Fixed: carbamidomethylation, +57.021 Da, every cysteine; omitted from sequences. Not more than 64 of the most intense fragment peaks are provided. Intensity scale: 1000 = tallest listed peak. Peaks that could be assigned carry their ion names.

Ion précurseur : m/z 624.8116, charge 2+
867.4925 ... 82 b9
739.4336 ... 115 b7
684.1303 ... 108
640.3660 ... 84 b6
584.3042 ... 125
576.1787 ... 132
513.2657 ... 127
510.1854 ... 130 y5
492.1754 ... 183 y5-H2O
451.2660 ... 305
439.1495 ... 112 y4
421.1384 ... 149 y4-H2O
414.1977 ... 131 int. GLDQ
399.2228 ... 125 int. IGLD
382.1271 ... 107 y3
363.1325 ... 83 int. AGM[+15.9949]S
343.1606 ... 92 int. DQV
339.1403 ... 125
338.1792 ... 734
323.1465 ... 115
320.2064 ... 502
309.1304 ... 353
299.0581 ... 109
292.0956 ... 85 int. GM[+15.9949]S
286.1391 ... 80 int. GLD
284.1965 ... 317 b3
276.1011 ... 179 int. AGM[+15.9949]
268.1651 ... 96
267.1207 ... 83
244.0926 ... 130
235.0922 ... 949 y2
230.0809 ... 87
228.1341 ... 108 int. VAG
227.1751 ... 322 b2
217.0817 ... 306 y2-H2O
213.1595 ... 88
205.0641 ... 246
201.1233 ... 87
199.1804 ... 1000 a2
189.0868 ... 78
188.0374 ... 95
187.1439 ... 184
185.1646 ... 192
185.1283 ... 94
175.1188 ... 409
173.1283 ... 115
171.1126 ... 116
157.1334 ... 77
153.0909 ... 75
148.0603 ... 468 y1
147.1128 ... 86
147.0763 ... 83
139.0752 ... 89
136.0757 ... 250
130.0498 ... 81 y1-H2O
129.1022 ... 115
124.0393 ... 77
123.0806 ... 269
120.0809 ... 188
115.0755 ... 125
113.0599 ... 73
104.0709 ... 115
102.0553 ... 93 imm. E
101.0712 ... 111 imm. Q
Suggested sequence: IIGLDQVAGM[+15.9949]SE - high
Modified residues: oxidation on M10 | Calculated monoisotopic mass: 1247.6068 Da | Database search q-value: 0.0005 | Protein: Myosin-9 (MYH9, P35579) | Protein positions: 618-629 | Specificity: one end was not made by the enzyme | Order taken from the database: L4-Q6

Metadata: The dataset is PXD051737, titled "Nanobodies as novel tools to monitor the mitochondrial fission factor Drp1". organism=Homo sapiens. Proteins were cut into peptides with trypsin. Which instrument? Q Exactive HF. Fragments with a clear isotope pattern were recalculated as singly charged ions.